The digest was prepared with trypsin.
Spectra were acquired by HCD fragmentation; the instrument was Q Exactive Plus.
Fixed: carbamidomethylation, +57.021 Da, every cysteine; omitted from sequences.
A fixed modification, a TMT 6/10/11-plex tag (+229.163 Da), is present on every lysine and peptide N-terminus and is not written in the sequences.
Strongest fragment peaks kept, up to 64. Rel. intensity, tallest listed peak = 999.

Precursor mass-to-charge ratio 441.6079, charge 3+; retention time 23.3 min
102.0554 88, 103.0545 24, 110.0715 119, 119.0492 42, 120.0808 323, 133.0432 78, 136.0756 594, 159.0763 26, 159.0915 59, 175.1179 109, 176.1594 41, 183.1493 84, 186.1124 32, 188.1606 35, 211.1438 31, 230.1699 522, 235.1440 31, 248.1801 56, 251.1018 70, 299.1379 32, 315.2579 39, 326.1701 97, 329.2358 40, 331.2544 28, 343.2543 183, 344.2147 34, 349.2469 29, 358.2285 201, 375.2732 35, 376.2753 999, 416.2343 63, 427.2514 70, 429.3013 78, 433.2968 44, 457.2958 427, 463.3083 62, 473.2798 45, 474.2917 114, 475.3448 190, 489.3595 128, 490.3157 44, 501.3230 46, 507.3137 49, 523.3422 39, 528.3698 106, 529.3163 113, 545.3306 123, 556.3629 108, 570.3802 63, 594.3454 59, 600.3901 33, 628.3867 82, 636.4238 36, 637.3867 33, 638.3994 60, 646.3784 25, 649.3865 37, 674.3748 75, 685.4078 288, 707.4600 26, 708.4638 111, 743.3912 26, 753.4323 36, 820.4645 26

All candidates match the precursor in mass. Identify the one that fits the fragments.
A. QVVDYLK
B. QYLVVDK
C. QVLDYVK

Which one? C, QVLDYVK. Counting the matched b and y ions gives 5 for A, 2 for B and 7 for C.

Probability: 0.98
Peak identities:
376.2753	y1+
475.3448	y2+
753.4323	y4+
358.2285	b1+
457.2958	b2+
570.3802	b3+
685.4078	b4+
474.2917	y6-H2O++
429.3013	a2+
136.0756	imm Y
230.1699	tag ion